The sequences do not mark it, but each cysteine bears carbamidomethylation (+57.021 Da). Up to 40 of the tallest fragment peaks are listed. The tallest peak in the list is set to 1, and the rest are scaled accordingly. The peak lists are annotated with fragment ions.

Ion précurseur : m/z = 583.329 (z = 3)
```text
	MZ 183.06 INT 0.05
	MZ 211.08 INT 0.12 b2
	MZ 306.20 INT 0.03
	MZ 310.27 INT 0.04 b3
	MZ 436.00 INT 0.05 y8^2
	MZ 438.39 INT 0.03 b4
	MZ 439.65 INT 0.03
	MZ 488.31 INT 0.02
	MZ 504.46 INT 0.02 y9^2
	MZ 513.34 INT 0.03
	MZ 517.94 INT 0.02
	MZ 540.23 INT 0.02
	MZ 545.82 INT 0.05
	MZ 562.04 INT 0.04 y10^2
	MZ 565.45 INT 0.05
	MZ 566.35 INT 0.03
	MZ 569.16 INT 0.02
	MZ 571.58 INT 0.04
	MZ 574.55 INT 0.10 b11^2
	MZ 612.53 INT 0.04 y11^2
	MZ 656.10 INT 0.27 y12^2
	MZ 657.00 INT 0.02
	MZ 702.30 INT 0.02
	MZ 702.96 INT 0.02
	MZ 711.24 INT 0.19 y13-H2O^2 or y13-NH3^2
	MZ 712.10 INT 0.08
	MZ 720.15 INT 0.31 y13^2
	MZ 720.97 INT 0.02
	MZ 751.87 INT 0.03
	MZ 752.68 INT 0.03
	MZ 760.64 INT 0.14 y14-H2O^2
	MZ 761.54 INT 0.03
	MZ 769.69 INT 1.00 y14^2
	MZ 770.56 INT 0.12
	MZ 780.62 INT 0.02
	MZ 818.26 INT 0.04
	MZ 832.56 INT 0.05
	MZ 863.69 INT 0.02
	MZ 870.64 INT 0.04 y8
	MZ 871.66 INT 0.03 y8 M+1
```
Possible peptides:
#1 (+26)-LAVQSTDHPTALVLTR: 75%
#2 something unlisted: 25%
Neutral mass: 1746.965 Da

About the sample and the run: The biological source of the sample is Bacillus subtilis subsp. subtilis str. 168. Proteolysis: trypsin. The technique used to fragment the peptides was CID. Fragment m/z values are accurate only to about 0.5.